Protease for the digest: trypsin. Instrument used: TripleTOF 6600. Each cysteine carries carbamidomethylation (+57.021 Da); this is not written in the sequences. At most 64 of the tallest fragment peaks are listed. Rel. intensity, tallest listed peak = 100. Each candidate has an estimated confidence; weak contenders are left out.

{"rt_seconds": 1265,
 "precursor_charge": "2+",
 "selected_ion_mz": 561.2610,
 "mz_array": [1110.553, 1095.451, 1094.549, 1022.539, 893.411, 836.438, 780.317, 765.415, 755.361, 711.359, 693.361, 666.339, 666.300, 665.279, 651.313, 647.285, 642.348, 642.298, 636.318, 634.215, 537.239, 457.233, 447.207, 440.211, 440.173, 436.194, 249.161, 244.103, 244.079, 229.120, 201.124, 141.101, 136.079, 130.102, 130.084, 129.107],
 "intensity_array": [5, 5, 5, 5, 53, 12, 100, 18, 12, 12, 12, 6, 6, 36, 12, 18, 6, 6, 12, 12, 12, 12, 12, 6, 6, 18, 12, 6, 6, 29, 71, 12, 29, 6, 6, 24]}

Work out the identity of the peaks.
436.194 [y3], 537.239 [y4], 780.317 [y6], 893.411 [y7], 447.207 [y7²⁺], 229.120 [b2], 457.233 [b4], 130.084 [y1-NH3], 647.285 [y5-H2O], 201.124 [a2]

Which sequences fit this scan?
DLIDQTCEK
Confidence: 0.99

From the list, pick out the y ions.
y3, y4, y6 and y7.

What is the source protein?
Pectinesterase inhibitor 12 (LOC101506900, A0A1S2YS13), residues 32 to 40.

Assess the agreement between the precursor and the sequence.
Calculated m/z: 561.2608; error: +0.4 ppm.

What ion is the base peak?
The m/z 780.317 peak is y6, meaning the last 6 residues (DQTCEK), charge 1+.